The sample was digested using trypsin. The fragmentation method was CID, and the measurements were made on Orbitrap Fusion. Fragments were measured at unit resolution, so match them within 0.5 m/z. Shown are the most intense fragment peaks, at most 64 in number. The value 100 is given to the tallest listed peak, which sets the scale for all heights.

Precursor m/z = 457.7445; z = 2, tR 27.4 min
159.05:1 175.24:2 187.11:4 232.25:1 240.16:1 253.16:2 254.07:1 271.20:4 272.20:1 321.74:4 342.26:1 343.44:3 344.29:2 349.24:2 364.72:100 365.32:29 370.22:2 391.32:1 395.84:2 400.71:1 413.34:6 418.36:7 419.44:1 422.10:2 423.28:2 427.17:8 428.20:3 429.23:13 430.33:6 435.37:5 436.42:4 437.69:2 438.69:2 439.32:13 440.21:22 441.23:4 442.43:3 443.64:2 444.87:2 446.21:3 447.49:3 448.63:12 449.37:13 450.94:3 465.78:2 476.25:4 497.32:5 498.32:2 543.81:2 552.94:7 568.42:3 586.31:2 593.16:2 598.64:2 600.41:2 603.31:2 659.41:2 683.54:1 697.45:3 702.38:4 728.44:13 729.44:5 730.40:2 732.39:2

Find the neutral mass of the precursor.
913.474 Da. Working: subtract the proton mass 1.00728 from the m/z, then multiply by 2.

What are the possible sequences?
GEPNVSVGR - probable, 95%

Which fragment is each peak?
b2 187.11; y7^2 364.72; y4 418.36; y4+i 419.44; y8^2 429.23; precursor-H2O^2 448.63; b5 497.32; b5+i 498.32; y7 728.44; y7+i 729.44